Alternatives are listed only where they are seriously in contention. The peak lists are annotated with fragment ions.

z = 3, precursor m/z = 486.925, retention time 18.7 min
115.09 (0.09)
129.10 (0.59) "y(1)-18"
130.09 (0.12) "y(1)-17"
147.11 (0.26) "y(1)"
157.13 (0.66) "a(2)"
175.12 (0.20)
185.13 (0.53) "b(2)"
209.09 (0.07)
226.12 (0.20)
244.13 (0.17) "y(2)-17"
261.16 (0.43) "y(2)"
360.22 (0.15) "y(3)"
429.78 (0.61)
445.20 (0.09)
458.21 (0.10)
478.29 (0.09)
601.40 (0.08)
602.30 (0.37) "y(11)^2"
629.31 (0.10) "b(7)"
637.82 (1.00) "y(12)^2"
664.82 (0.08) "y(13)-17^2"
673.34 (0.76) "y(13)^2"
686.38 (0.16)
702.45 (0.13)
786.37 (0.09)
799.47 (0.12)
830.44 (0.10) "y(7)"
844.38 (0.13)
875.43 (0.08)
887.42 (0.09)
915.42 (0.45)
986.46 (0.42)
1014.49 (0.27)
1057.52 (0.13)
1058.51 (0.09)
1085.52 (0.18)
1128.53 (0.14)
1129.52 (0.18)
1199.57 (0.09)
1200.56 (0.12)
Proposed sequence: IAAGCGRPLMEVNK (very high, 99%)
Mods: none
Elemental formula: C61H107N19O18S2
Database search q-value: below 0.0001
Precursor neutral mass: 1457.753 Da
Probable second peptide in the scan: DRTSLLIR [z=2] - y(1) 175.12, y(5) 601.40, b(6) 686.38, y(6) 702.45, b(7) 799.47

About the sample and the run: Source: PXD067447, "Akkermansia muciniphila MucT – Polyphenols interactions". This sample is of Akkermansia muciniphila ATCC BAA-835 origin. Protease: trypsin. Instrument = Orbitrap Exploris 480; fragmentation = HCD.